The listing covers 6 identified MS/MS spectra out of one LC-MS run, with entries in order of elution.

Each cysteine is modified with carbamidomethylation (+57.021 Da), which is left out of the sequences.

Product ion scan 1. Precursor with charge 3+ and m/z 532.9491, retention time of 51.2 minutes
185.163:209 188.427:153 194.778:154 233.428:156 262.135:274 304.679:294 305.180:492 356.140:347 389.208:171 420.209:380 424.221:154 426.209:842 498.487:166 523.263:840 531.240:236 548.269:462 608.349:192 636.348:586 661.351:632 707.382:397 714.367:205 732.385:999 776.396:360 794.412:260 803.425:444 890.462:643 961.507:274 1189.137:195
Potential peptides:
* GRPDPLASAALQDGTK	99%
Mass error: -0.8 ppm | Protein match: 10-formyltetrahydrofolate dehydrogenase (RvY_05615-1, A0A1D1UW71)
Explained peaks: y7 = 732.385, b4 = 426.209, b5 = 523.263, y9 = 890.462, y6 = 661.351, b6 = 636.348, y3 = 305.180, y5 = 548.269, y8 = 803.425, b7 = 707.382, y4 = 420.209, b8-H2O = 776.396, y10 = 961.507, b5++ = 262.135, b8 = 794.412, y5-NH3 = 531.240, y7-H2O = 714.367, a6 = 608.349, b9-H2O++ = 424.221

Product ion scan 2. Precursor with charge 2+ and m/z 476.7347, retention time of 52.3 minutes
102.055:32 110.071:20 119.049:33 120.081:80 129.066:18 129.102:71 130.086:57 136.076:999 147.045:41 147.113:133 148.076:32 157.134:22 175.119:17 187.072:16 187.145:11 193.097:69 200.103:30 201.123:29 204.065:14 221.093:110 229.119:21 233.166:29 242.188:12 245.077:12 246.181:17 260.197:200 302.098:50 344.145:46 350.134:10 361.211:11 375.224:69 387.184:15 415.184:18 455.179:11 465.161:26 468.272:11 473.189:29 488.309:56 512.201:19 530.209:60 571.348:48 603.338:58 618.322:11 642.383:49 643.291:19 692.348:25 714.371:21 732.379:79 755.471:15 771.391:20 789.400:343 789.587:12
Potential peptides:
* YGEDIDIK	99%
Mass error: -0.1 ppm | Protein match: Protein quiver (RvY_17106-1, A0A1D1W725)
Explained peaks: imm. Y = 136.076, y7 = 789.400, y2 = 260.197, y1 = 147.113, b2 = 221.093, y6 = 732.379, y1-H2O = 129.102, a2 = 193.097, y3 = 375.224, y5 = 603.338, y1-NH3 = 130.086, y4 = 488.309, GED internal = 302.098, DID internal = 344.145, imm. E = 102.055, EDID internal = 473.189, DI-CO internal = 201.123, b4 = 465.161, y6-H2O = 714.371, DI internal = 229.119, y7-H2O = 771.391, GEDI internal = 415.184, GE internal = 187.072, ED internal = 245.077, y2-H2O = 242.188, b3 = 350.134

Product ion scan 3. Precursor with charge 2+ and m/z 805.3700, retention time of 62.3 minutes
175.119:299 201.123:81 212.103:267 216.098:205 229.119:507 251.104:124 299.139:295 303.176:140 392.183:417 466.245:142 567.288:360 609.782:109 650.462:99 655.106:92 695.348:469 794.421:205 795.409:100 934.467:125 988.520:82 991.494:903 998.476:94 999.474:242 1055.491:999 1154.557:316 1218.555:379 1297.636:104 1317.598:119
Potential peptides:
* IDYYGGM(+15.99)VQTYQR	99%
Mass error: +0.7 ppm | Protein match: Peptidase C1A papain C-terminal domain-containing protein (RvY_10160-1, A0A1D1VBU7)
Explained peaks: y9 = 1055.491, y9-CH4SO = 991.494, b2 = 229.119, y5 = 695.348, b3 = 392.183, y10 = 1218.555, y4 = 567.288, y10-CH4SO = 1154.557, y1 = 175.119, y6 = 794.421, y3 = 466.245, y2 = 303.176, y10++ = 609.782, y8 = 998.476, a2 = 201.123

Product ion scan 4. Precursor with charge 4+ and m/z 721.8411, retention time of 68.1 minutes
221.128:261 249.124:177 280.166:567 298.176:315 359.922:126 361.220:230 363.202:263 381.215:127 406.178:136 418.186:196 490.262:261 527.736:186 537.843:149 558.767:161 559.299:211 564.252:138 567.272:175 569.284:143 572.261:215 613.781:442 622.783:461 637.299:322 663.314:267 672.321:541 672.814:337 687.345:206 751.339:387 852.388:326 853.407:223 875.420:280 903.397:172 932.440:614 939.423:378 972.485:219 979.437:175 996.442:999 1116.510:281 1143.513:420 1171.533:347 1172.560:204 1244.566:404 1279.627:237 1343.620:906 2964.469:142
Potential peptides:
* TATQSETHM(+15.99)IQVPVTTFGSTNM(+15.99)ESVR	90%
Mass error: -0.9 ppm | Protein match: CAHS14 (RvY_16824-1, A0A1D1VZY1)
Explained peaks: y9 = 996.442, b12 = 1343.620, y9-CH4SO = 932.440, PVT-H2O internal = 280.166, b12++ = 672.321, b11++ = 622.783, b11-H2O++ = 613.781, y10 = 1143.513, b11 = 1244.566, y6 = 751.339, y8 = 939.423, y7 = 852.388, y5 = 637.299, PVT internal = 298.176, b10 = 1116.510, y8-CH4SO = 875.420, b12-H2O++ = 663.314, y4 = 490.262, TF-CO internal = 221.128, b12-CH4SO = 1279.627, y3 = 361.220, y10++ = 572.261, y6-CH4SO = 687.345, y7-NH3++ = 418.186, TF internal = 249.124

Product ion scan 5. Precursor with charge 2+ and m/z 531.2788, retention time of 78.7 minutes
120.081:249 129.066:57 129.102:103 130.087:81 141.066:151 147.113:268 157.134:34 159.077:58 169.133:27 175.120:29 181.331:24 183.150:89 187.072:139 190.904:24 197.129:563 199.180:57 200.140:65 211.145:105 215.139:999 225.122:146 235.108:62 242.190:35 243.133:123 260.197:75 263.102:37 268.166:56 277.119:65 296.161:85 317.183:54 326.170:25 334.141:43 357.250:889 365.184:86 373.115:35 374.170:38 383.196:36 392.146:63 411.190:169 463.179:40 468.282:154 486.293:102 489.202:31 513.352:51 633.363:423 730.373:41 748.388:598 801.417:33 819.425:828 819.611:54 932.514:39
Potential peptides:
* ELADFEPLK	99%
Mass error: -1.0 ppm | Protein match: phosphoethanolamine N-methyltransferase (RvY_15158-1, A0A1D1VV98)
Explained peaks: a2 = 215.139, y3 = 357.250, y7 = 819.425, y6 = 748.388, y5 = 633.363, y1 = 147.113, imm. F = 120.081, b4-H2O = 411.190, y4-H2O = 468.282, b2-H2O = 225.122, AD internal = 187.072, b2 = 243.133, PL internal = 211.145, y1-H2O = 129.102, y4 = 486.293, PL-CO internal = 183.150, b3-H2O = 296.161, y1-NH3 = 130.087, y2 = 260.197, FE internal = 277.119, DFE internal = 392.146, DF-CO internal = 235.108, AD-CO internal = 159.077, y5++ = 317.183, ADF internal = 334.141, y6-H2O = 730.373, ADFE internal = 463.179, y8 = 932.514, FEP internal = 374.170, DF internal = 263.102, y7-H2O = 801.417, DFEP internal = 489.202

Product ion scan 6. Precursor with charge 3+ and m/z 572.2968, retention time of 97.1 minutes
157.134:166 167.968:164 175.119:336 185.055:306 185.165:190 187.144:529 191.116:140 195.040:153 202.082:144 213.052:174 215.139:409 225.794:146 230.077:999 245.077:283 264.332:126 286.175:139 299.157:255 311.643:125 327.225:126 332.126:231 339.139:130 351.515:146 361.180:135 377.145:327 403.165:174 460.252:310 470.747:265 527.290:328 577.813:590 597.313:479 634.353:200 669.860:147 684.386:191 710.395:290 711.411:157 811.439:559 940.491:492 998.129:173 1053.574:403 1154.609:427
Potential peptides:
* DNFAITLETLHVADR	99%
Mass error: -0.0 ppm | Protein match: Phosphatidylinositol transfer protein N-terminal domain-containing protein (RvY_06711-1, A0A1D1V4X3)
Explained peaks: b2 = 230.077, y10++ = 577.813, y7 = 811.439, IT-CO internal = 187.144, y8 = 940.491, y5 = 597.313, y10 = 1154.609, IT internal = 215.139, y9 = 1053.574, y1 = 175.119, y9++ = 527.290, b3 = 377.145, y4 = 460.252, y6 = 710.395, y8++ = 470.747, y5++ = 299.157, y11++ = 634.353, b2-NH3 = 213.052, a2 = 202.082, AIT internal = 286.175, y3 = 361.180

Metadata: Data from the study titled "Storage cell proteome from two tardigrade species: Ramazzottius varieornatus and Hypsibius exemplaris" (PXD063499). The study covers Ramazzottius varieornatus and Hypsibius exemplaris. Two tardigrade species with different desiccation tolerance were compared by proteomics of their isolated storage cells, aiming to identify protein differences that could explain the tolerance disparity. Storage cells were isolated from starved adult animals of each species. The sample: material: storage cells; treatment: starved 48 h. Proteins were cut into peptides with trypsin. Instrument used: Orbitrap Exploris 480. Fragmentation used: HCD.